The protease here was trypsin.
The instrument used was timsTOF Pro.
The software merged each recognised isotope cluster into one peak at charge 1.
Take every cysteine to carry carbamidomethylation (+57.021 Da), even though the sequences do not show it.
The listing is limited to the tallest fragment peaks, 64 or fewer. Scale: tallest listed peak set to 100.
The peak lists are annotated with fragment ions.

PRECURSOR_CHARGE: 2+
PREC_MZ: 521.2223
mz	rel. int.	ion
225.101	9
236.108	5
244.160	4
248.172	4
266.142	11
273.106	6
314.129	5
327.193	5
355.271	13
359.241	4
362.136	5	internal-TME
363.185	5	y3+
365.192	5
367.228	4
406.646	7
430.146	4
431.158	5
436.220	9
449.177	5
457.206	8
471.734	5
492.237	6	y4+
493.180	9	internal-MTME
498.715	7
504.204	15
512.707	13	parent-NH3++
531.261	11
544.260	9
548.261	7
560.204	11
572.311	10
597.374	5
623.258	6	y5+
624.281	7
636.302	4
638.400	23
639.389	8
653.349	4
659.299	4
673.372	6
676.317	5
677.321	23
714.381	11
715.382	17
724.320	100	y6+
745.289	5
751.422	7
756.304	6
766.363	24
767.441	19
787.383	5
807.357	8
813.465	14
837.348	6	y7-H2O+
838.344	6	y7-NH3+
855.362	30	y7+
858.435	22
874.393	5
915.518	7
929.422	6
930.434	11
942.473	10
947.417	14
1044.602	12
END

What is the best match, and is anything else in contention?
WMTMESEK (high)

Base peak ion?
For m/z 724.320, the assignment is y6+: the last 6 residues (TMESEK), charge 1+.